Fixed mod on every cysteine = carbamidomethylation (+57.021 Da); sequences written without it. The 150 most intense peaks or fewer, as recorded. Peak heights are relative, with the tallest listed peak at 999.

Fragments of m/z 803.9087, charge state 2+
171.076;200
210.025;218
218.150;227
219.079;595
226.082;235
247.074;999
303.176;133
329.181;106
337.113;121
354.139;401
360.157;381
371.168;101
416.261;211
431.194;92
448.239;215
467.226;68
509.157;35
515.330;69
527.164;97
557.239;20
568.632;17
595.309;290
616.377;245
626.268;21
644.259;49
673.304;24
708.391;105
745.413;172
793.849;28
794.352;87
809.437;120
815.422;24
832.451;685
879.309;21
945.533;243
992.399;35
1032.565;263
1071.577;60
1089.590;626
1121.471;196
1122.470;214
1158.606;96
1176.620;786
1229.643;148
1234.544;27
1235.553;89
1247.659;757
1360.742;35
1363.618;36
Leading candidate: DMIASGSLSETVIQR 0.99
Modifications: none | Formula: C66H115N19O25S | Error: -0.2 ppm | Cleavages seen: 12 of 14 | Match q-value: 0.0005 | Source protein: Apolipoprotein B-100 isoform X1 (apobb.1, A0A1S3M8X5) | Protein's organism: Salmo salar | Precursor neutral mass: 1605.803 Da | Order not fixed by the main ion series: D1-M2, Q14-R15
Fragment annotation: y2+ (303.176); y3+ (416.261); y4+ (515.330); y5+ (616.377); y6+ (745.413); y7+ (832.451); y8+ (945.533); y9+ (1032.565); y10+ (1089.590); y11+ (1176.620); y12+ (1247.659); y13+ (1360.742); b2+ (247.074); b3+ (360.157); b4+ (431.194); y7-NH3+ (815.422); y10-H2O+ (1071.577); y11-H2O+ (1158.606); y12-H2O+ (1229.643); b6-H2O+ (557.239); a2+ (219.079); internal IASG (329.181)

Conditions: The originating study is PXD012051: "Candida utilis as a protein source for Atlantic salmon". Sample origin: Salmo salar. The sample: material: blood plasma. Protease: trypsin. These spectra were measured on Q Exactive.